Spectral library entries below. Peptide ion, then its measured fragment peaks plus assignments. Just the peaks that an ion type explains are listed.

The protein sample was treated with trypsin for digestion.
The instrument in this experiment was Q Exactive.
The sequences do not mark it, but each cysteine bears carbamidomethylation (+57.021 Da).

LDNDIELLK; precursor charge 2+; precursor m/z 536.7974
  m/z 102.055 (19.3) imm. E
  m/z 129.102 (79.8) y1-H2O
  m/z 130.086 (61.6) y1-NH3
  m/z 147.112 (89.6) y1
  m/z 201.123 (100.0) a2
  m/z 229.118 (50.1) b2
  m/z 260.196 (51.7) y2
  m/z 326.132 (9.6) b3-NH3
  m/z 343.159 (35.8) b3
  m/z 345.103 (61.3) int DND
  m/z 356.216 (25.0) int IEL
  m/z 358.158 (23.8) int DIE
  m/z 373.282 (49.2) y3
  m/z 441.159 (14.6) b4-NH3
  m/z 458.185 (39.1) b4
  m/z 471.240 (9.0) int DIEL
  m/z 472.200 (57.4) int NDIE
  m/z 484.312 (10.8) y4-H2O
  m/z 502.322 (47.3) y4
  m/z 615.407 (30.5) y5
  m/z 683.288 (9.6) b6-NH3
  m/z 730.435 (13.1) y6
  m/z 844.474 (53.1) y7
  m/z 942.477 (11.5) y8-NH3
  m/z 959.497 (67.4) y8
Estimated probability: 99%

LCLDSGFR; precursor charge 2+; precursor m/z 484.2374
  m/z 86.097 (100.0) imm. L/I
  m/z 120.081 (20.7) imm. F
  m/z 133.043 (5.3) imm. C(cam)
  m/z 175.119 (11.7) y1
  m/z 246.127 (18.5) a2
  m/z 274.122 (17.6) b2
  m/z 305.162 (2.9) y2-NH3
  m/z 362.182 (2.1) y3-NH3
  m/z 379.210 (3.7) y3
  m/z 389.148 (1.8) int CLD
  m/z 427.696 (1.6) y7^2
  m/z 449.216 (3.9) y4-NH3
  m/z 466.241 (62.5) y4
  m/z 564.243 (3.8) y5-NH3
  m/z 581.268 (49.0) y5
  m/z 677.325 (1.5) y6-NH3
  m/z 694.352 (72.5) y6
  m/z 836.376 (2.8) y7-H2O
  m/z 837.353 (1.8) y7-NH3
  m/z 854.383 (38.5) y7
Estimated probability: 99%

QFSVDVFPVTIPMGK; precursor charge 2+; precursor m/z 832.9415
  m/z 101.071 (6.0) a1
  m/z 120.081 (24.1) imm. F
  m/z 129.102 (6.2) y1-H2O
  m/z 147.114 (2.2) y1
  m/z 169.134 (4.9) int PV-CO
  m/z 186.124 (3.4) y2-H2O
  m/z 187.108 (7.8) y2-NH3
  m/z 197.129 (7.0) int PV
  m/z 201.106 (9.1) int PM-CO
  m/z 204.135 (31.1) y2
  m/z 215.103 (4.1) int VD
  m/z 229.101 (6.0) int PM
  m/z 235.109 (3.0) int FS
  m/z 245.129 (2.2) int FP
  m/z 248.140 (24.5) a2
  m/z 258.124 (6.9) b2-H2O
  m/z 259.108 (5.7) b2-NH3
  m/z 276.135 (13.7) b2
  m/z 280.166 (23.6) int PVT-H2O
  m/z 286.122 (3.3) int PMG
  m/z 298.176 (11.7) int PVT
  m/z 302.135 (15.5) int SVD
  m/z 335.176 (14.1) y3
  m/z 344.196 (2.7) int VFP
  m/z 345.158 (17.1) b3-H2O
  m/z 346.139 (10.1) b3-NH3
  m/z 363.166 (6.4) b3
  m/z 401.202 (3.0) int SVDV
  m/z 414.217 (4.5) y4-H2O
  m/z 432.228 (100.0) y4
  m/z 444.224 (2.1) b4-H2O
  m/z 445.203 (3.0) b4-NH3
  m/z 449.200 (2.7) int FSVD
  m/z 545.313 (10.0) y5
  m/z 559.253 (16.5) b5-H2O
  m/z 560.238 (13.5) b5-NH3
  m/z 646.358 (3.3) y6
  m/z 658.321 (8.9) b6-H2O
  m/z 805.385 (9.7) b7-H2O
  m/z 842.480 (24.1) y8
  m/z 1001.499 (2.7) b9-H2O
Estimated probability: 99%

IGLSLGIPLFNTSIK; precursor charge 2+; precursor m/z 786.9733
  m/z 129.102 (14.5) y1-H2O
  m/z 143.118 (11.7) a2
  m/z 147.113 (7.5) y1
  m/z 171.113 (25.5) b2
  m/z 240.135 (7.3) int GLS-H2O
  m/z 258.145 (25.3) int GLS
  m/z 284.197 (9.1) b3
  m/z 343.234 (4.9) a4
  m/z 353.219 (26.4) b4-H2O
  m/z 358.213 (6.3) int PLF
  m/z 371.232 (12.6) b4
  m/z 448.278 (9.0) y4
  m/z 472.255 (9.5) int PLFN
  m/z 523.321 (7.7) b6-H2O
  m/z 562.318 (15.6) y5
  m/z 573.305 (4.6) int PLFNT
  m/z 709.383 (11.9) y6
  m/z 919.528 (100.0) y8
  m/z 1089.620 (5.8) y10
Estimated probability: 99%

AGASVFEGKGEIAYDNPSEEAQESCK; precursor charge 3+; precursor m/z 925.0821
  m/z 269.126 (6.7) b4-H2O
  m/z 287.135 (1.8) b4
  m/z 297.156 (7.0) int EGK-H2O
  m/z 307.143 (7.6) y2
  m/z 315.166 (1.9) int EGK
  m/z 358.211 (1.7) a5
  m/z 368.193 (5.5) b5-H2O
  m/z 386.205 (1.9) b5
  m/z 393.143 (2.0) int YDN
  m/z 394.176 (10.4) y3
  m/z 443.178 (2.1) int PSEE
  m/z 505.209 (3.9) y4-H2O
  m/z 523.219 (10.4) y4
  m/z 573.744 (1.9) y10-H2O^2
  m/z 634.254 (4.2) y5-NH3
  m/z 644.306 (3.0) b7-H2O
  m/z 651.278 (9.0) y5
  m/z 722.315 (22.6) y6
  m/z 833.344 (4.6) y7-H2O
  m/z 851.356 (24.5) y7
  m/z 904.456 (1.9) b10
  m/z 962.386 (6.4) y8-H2O
  m/z 980.402 (17.8) y8
  m/z 1033.495 (23.3) b11
  m/z 1049.424 (2.1) y9-H2O
  m/z 1067.431 (30.6) y9
  m/z 1146.464 (5.2) y10-H2O
  m/z 1146.582 (7.9) b12
  m/z 1164.484 (100.0) y10
  m/z 1217.620 (10.4) b13
  m/z 1278.527 (9.6) y11
  m/z 1380.677 (2.1) b14
  m/z 1393.553 (8.1) y12
  m/z 1495.714 (4.9) b15
  m/z 1556.619 (2.6) y13
  m/z 1609.750 (6.0) b16
  m/z 1627.647 (1.8) y14
Estimated probability: 99%